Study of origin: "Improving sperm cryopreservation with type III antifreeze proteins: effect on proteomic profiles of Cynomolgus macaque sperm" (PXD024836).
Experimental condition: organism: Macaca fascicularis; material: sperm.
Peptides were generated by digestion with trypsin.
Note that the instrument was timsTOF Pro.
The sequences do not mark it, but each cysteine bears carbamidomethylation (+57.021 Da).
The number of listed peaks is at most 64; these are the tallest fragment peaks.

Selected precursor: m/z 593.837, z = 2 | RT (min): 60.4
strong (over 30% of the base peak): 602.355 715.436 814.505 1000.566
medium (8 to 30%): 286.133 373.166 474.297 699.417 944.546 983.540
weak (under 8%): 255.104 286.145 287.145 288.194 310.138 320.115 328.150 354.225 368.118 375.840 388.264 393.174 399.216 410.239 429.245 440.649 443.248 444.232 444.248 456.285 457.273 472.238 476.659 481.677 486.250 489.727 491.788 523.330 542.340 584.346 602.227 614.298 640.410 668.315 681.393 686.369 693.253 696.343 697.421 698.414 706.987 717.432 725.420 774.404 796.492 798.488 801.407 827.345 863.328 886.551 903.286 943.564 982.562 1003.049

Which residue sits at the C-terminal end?
That is arginine (R).

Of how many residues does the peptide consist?
Number of residues: 11.

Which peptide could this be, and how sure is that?
SVGEVLQSVLR
Estimated confidence: 99%

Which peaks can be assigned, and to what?
y4 (474.30), y5 +Q (602.36), y6 +L (715.44), y7 +V (814.51), y9 +GE (1000.57), b4 (373.17), b5 +V (472.24), y4-H2O (456.29), y4-NH3 (457.27), y5-H2O (584.35), y6-H2O (697.42), y6-NH3 (698.41), y7-H2O (796.49), y9-H2O (982.56), y9-NH3 (983.54), y9-H2O^2 (491.79), b7-NH3 (696.34), internal GEVL (399.22)

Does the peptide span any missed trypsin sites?
No missed sites.

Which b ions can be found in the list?
b4 and b5.

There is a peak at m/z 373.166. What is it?
For m/z 373.166, the assignment is b4: the first 4 residues (SVGE), charge 1+.